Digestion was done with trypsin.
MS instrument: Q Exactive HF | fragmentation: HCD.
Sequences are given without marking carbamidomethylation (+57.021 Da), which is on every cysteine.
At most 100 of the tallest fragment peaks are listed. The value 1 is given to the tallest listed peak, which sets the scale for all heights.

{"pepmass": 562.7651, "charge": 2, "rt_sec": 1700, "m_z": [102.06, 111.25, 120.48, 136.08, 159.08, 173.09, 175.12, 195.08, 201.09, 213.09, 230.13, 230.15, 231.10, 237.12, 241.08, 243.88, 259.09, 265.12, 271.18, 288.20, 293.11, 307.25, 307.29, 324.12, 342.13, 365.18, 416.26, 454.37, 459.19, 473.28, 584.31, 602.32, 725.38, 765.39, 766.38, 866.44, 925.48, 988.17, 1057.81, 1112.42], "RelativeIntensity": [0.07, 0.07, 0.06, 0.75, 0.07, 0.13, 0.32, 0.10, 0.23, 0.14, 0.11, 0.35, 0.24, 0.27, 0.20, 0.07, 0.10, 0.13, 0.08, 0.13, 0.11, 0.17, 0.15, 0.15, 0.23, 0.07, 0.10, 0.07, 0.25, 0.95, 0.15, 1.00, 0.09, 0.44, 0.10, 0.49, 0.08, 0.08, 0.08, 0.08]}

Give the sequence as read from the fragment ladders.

Precursor record: m/z 562.7651 | charge 2+ | neutral mass 1123.516 Da.

The y-ion series, read from the C-terminus, with a start of 19.018 (water plus a proton):
y1 175.12: +156.10 = R
y2 288.20: +113.08 = L/I
y3 416.26: +128.06 = Q
y4 473.28: +57.02 = G
y5 602.32: +129.04 = E
y6 765.39: +163.07 = Y
y7 866.44: +101.05 = T
Whole peptide (MH+) minus the last y ion: 258.08 = tentatively E + E

That gives <258.08>TYEGQLR; these steps do not settle the rest. L is written for L/I.

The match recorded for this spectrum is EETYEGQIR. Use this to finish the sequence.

Gap 258.08 -> EE (258.085)
The peptide's calculated mass is 1123.515 Da.

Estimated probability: 99%
Assignments:
102.06 a1
136.08 immonium Y
175.12 y1
231.10 a2
237.12 int TY-CO
241.08 b2-H2O
259.09 b2
265.12 int TY
271.18 y2-NH3
288.20 y2
293.11 int YE
342.13 b3-H2O
416.26 y3
473.28 y4
584.31 y5-H2O
602.32 y5
765.39 y6
866.44 y7